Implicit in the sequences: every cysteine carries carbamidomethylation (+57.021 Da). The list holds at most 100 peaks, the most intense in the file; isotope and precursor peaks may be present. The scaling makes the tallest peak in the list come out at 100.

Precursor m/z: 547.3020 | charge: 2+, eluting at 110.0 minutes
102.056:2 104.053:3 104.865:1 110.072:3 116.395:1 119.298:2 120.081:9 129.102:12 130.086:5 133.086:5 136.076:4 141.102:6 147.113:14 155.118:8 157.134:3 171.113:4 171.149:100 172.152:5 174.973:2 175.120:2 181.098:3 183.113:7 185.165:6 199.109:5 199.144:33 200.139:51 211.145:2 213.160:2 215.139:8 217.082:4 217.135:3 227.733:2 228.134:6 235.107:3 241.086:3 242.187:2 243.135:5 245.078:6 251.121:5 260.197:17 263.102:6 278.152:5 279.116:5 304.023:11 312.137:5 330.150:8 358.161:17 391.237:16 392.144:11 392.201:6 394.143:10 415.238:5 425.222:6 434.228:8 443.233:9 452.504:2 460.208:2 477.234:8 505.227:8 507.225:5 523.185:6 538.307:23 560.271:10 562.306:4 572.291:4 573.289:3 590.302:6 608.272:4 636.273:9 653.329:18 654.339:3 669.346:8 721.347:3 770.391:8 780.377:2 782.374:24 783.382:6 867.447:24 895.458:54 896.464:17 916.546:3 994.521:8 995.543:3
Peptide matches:
* VVLEDFMLK: secure, 99%
Elemental formula: C51H84N10O14S; Monoisotopic mass: 1092.5889 Da; Precursor error: +0.5 ppm; Explained intensity: 63%; Bonds covered: 8 of 8
What each peak is: 102.056: Imm-E; 104.053: Imm-M; 120.081: Imm-F; 129.102: y1-H2O; 130.086: y1-NH3; 147.113: y1; 171.149: a2; 172.152: a2 M+1; 185.165: int. VL-CO; 199.144: b2; 213.160: int. VL; 215.139: int. LE-CO; 217.082: int. ED-CO; 235.107: int. DF-CO; 242.187: y2-H2O; 243.135: int. LE; 245.078: int. ED; 251.121: int. FM-CO; 260.197: y2; 263.102: int. DF; 279.116: int. FM; 358.161: int. LED; 391.237: y3; 392.144: int. EDF; 392.201: int. FML; 394.143: int. DFM; 505.227: int. LEDF; 507.225: int. DFML; 523.185: int. EDFM; 538.307: y4; 653.329: y5; 782.374: y6; 783.382: y6 M+1; 895.458: y7; 896.464: y7 M+1; 994.521: y8
Probably mixed in: NIPTMLFMK, charge 2, m/z 547.79; its peaks: 228.134: b2; 278.152: y2; 425.222: y3; 669.346: y5; 770.391: y6; 867.447: y7

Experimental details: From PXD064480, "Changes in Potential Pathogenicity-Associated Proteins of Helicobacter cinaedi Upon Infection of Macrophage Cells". Sample species: Helicobacter cinaedi CCUG 18818 = ATCC BAA-847. Sample conditions: strain: ATCC BAA-847. Proteolysis was carried out with trypsin. Instrument | Q Exactive HF.